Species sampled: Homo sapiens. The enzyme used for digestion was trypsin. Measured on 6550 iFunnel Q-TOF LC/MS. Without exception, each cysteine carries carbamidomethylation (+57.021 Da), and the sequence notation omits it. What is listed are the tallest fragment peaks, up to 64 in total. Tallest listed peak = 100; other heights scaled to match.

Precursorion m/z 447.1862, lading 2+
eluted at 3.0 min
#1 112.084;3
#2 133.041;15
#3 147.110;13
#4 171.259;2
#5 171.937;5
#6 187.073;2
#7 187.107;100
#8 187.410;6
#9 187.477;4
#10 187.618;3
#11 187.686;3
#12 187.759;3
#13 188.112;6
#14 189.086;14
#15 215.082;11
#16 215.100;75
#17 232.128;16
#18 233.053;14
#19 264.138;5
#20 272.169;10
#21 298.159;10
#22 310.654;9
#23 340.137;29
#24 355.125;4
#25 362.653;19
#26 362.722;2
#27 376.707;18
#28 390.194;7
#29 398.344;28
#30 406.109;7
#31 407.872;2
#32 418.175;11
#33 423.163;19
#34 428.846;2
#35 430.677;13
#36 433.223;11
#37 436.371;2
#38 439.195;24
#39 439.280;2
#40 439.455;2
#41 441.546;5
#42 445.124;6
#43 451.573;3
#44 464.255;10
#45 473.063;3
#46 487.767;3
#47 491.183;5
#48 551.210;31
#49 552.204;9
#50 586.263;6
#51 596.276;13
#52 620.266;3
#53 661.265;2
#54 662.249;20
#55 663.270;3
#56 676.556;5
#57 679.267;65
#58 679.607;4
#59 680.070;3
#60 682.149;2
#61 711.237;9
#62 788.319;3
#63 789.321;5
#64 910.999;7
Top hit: DVQDECK
Chance of being right: 70%
Other candidates: none close
Precursor neutral mass: 892.358 Da
Fragment assignments: 187.107 a2, 215.100 b2, 679.267 y5, 551.210 y4, 340.137 y5 2+, 662.249 y5-NH3, 133.041 imm C(cam), 147.110 y1, 418.175 y3-H2O, 661.265 y5-H2O